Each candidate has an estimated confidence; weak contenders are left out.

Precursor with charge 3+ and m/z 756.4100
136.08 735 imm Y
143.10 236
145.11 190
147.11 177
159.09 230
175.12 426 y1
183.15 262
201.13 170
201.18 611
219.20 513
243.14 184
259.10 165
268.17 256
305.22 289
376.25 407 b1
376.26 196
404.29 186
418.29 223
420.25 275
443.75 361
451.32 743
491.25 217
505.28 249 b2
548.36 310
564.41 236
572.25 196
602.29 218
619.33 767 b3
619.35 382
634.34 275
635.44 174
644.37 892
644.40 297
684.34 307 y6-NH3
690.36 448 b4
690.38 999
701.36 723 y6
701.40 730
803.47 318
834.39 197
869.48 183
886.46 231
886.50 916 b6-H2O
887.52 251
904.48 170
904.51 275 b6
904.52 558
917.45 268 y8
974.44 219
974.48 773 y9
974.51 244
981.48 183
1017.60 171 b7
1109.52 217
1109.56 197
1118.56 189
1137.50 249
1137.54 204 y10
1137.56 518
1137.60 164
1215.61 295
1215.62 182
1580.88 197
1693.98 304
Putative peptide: [+304.2054]-AENALTLLYGSEPIGMQR - very high
Mods: an iTRAQ 8-plex tag on the N-terminus
Elemental formula: C92[13C]7H163N26[15N]O31S
Calculated mass: 2266.1934 Da
Error: +6.5 ppm
Explained intensity: 30%
Cleavages seen: 11 of 17
Neutral mass: 2266.208 Da
Residues whose order the peaks leave open: L5-T6, S11-E12, P13-Q17
Apparently also in the isolation window: [+304.2054]-DGTVELLRPPPTIIPPFDDPTTGLR [z=4] - 644.37 y6, 1118.56 y10, 1215.61 y11, 1693.98 b13

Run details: Sample origin: Arachis hypogaea. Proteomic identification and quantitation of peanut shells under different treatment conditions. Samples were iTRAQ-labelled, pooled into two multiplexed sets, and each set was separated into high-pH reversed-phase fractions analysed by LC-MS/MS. Recorded for this sample: run type: fraction series; material: shell; extract: high-pH reversed-phase peptide fraction; itraq channels: mixed treatment conditions. Protease for the digest: trypsin. The measurements were made on TripleTOF 5600.